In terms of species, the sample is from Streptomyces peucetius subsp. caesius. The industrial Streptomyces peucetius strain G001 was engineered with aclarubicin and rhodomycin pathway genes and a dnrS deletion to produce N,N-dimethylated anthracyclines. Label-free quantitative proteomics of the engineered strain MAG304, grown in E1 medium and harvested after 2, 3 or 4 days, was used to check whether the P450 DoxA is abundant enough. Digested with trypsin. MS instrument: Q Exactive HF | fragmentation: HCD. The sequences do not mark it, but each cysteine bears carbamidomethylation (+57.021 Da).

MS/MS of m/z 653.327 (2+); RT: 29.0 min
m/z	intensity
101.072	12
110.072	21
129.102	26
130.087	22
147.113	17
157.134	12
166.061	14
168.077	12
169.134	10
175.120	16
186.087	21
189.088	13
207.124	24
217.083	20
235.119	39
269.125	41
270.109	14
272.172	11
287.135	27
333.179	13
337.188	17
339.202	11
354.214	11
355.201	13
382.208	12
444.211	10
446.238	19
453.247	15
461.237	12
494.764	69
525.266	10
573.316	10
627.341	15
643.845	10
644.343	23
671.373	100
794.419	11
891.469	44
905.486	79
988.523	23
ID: SETPPNTLQYR
Estimated confidence: confident
Alternatives: n/a
Calculated monoisotopic mass: 1304.6361 Da; Explained intensity: 25%; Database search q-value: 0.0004; Order taken from the database: S1-E2, N6-Y10
Ions assigned:
- 175.120: y1+
- 794.419: y6+
- 891.469: y7+
- 446.238: y7++
- 988.523: y8+
- 494.764: y8++
- 217.083: b2+
- 189.088: a2+
- 101.072: imm(Q)